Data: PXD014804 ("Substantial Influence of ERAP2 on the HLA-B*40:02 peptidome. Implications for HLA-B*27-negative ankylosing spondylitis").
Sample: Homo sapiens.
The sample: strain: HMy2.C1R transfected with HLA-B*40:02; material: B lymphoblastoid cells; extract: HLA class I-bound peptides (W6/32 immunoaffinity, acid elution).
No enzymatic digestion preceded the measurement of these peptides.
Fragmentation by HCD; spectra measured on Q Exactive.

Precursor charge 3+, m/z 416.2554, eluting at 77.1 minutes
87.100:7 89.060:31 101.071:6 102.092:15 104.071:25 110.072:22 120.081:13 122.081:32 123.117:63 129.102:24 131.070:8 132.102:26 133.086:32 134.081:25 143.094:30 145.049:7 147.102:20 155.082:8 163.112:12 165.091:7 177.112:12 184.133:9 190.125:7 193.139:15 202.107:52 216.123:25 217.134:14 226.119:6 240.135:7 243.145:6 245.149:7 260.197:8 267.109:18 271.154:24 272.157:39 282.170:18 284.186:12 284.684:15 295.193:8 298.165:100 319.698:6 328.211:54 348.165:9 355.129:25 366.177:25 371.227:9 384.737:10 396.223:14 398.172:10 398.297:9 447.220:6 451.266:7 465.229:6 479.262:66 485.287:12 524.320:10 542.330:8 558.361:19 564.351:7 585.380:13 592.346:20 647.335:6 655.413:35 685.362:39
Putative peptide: HEVLLPGLQKL, probability 0.99
Chemical formula: C58H99N15O15 | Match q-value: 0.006 | Species: Homo sapiens | Measured neutral mass: 1245.744 Da | Residues whose order the peaks leave open: H1-E2, G7-Q9
Peak annotations:
mz,ion
101.071,Imm-Q
110.072,Imm-H
132.102,y1
240.135,b4++
260.197,y2
267.109,b2
319.698,y6-NH3++
328.211,y6++
348.165,b3-H2O
366.177,b3
371.227,y3-NH3
396.223,internal PGLQ
451.266,a4
479.262,b4
524.320,internal PGLQK
558.361,y5
564.351,a5
592.346,b5
655.413,y6